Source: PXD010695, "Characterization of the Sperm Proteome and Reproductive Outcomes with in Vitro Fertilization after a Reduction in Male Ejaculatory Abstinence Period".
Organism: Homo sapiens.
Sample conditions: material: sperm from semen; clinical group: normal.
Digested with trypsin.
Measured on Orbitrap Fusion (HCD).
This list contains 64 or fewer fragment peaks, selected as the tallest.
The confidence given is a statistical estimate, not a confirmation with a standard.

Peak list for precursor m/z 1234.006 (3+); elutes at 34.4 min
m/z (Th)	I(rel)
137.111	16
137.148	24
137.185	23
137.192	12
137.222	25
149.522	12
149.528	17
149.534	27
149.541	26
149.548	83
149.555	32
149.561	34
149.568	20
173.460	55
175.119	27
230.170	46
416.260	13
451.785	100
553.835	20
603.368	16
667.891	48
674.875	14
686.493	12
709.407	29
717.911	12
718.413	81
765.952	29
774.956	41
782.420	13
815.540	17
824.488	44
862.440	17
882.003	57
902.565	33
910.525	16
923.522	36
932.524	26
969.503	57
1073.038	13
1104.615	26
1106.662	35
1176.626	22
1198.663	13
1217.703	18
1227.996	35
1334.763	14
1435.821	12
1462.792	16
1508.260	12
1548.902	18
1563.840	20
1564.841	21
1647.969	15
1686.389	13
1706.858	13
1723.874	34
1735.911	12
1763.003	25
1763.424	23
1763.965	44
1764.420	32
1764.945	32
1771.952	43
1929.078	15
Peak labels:
175.12	y1 +R
416.26	y3 +QL
902.57	y5 +K(+229.16)E
451.79	y5^2
1104.62	y7 +SD
1217.70	y8 +L
674.88	y9^2 +M
1462.79	y10 +N
1563.84	y11 +T
782.42	y11^2
1723.87	y12 +C(+57.02)
862.44	y12^2
969.50	y14^2 +TL
1686.39	y24^2
686.49	b2 +(+229.16)-VK(+229.16)
815.54	b3 +E
1106.66	b5 +YQ
553.84	b5^2
603.37	b6^2 +V
1334.76	b7 +E
667.89	b7^2
1435.82	b8 +T
718.41	b8^2
1548.90	b9 +I
774.96	b9^2
1647.97	b10 +V
824.49	b10^2
1763.00	b11 +D
882.00	b11^2
932.52	b12^2 +T
1176.63	b16^2
1763.42	b24^2
1706.86	y12-17
709.41	b8-18^2
765.95	b9-18^2
923.52	b12-18^2
1228.00	parent-18^3
230.17	cleaved tag
1564.84	y11 13C
Potential peptides:
#1 (+229.16)-VK(+229.16)EYQVETIVDTLC(+57.02)TNMLSDK(+229.16)EQLR (prob. 99%)
Modifications: a TMT 6/10/11-plex tag on the N-terminus, a TMT 6/10/11-plex tag on K2, carbamidomethylation on C14 and a TMT 6/10/11-plex tag on K21
Calculated mass: 3698.9832 Da
Explained intensity: 64%
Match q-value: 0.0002
From protein: Cullin-associated NEDD8-dissociated protein 1 (CAND1, Q86VP6)
Neutral mass: 3698.996 Da
Order not fixed by the main ion series: Y4-Q5, S19-D20, K21-E22, Q23-L24